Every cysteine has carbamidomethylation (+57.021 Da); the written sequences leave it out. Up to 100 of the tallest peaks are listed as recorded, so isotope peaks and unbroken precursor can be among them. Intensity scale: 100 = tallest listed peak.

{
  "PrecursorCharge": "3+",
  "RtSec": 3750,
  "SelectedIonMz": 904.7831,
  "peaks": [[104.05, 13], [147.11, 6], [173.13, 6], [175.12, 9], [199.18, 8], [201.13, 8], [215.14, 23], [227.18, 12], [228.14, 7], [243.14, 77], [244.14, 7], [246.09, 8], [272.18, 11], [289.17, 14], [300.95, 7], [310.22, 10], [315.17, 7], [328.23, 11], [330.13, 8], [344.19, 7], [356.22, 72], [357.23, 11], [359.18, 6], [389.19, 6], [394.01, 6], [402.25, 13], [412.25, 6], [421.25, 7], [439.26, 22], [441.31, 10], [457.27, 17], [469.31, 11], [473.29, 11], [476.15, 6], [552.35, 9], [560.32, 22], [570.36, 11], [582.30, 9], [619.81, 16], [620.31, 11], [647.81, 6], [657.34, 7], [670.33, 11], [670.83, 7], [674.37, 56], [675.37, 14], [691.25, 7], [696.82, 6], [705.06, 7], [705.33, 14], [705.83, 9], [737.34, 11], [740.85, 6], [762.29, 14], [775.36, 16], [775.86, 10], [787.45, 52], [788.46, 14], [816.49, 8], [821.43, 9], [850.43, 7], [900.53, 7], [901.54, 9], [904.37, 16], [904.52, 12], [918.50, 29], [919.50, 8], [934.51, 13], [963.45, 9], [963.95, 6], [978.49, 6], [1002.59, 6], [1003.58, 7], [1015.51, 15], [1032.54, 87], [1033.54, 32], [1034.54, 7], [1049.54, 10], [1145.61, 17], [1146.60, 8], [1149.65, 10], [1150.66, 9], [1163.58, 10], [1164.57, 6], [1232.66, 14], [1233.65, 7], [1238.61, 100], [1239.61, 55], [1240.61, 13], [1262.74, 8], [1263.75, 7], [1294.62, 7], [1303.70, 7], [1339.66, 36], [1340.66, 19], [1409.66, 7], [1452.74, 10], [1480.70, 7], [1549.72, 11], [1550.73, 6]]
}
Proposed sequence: EAEILHQIDNMDASINMLNSALNR
Reliability: 0.90
Calculated monoisotopic mass: 2711.3007 Da | Precursor error: +9.9 ppm | Bond coverage: 18 of 23 | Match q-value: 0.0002 | Stretches of unproven order: E1-E3, I4-Q7
Annotation:
* 175.12 = y1
* 289.17 = y2
* 402.25 = y3
* 473.29 = y4
* 560.32 = y5
* 674.37 = y6
* 787.45 = y7
* 918.50 = y8
* 1032.54 = y9
* 1145.61 = y10
* 1232.66 = y11
* 1303.70 = y12
* 330.13 = b3
* 821.43 = b7
* 934.51 = b8
* 1049.54 = b9
* 1163.58 = b10
* 582.30 = b10²⁺
* 1294.62 = b11
* 647.81 = b11²⁺
* 1409.66 = b12
* 705.33 = b12²⁺
* 1480.70 = b13
* 740.85 = b13²⁺
* 963.45 = b17²⁺
* 657.34 = y6-NH3
* 1015.51 = y9-NH3
* 696.82 = b12-NH3²⁺
* 1549.72 = b14-H2O
* 775.36 = b14-H2O²⁺
* 173.13 = internal-SI-CO
* 199.18 = internal-IL-CO
* 201.13 = internal-SI
* 227.18 = internal-IL
* 228.14 = internal-IN
* 246.09 = internal-NM
* 315.17 = internal-SIN
* 359.18 = internal-INM
* 476.15 = internal-DNMD
* 104.05 = immonium M
* 675.37 = y6 iso1
* 705.83 = b12²⁺ iso1
* 788.46 = y7 iso1
* 919.50 = y8 iso1
* 963.95 = b17²⁺ iso1
* 1033.54 = y9 iso1
* 1034.54 = y9 iso2
* 1233.65 = y11 iso1
* 1550.73 = b14-H2O iso1
Likely co-fragmented peptide: IELLTPYQINMDMVK (2+, m/z 904.48): y1 147.11, b2 243.14, b3 356.22, b4 469.31, b5 570.36, y6 737.34, y7 850.43, y8 978.49, y10 1238.61, y11 1339.66, y12 1452.74

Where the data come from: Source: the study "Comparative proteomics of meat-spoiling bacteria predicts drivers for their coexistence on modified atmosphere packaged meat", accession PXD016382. Experimental condition: material: bacterial cells; medium: meat simulation medium; time: exponential growth phase. The protease used was trypsin. Instrument and fragmentation method: Q Exactive HF-X, HCD.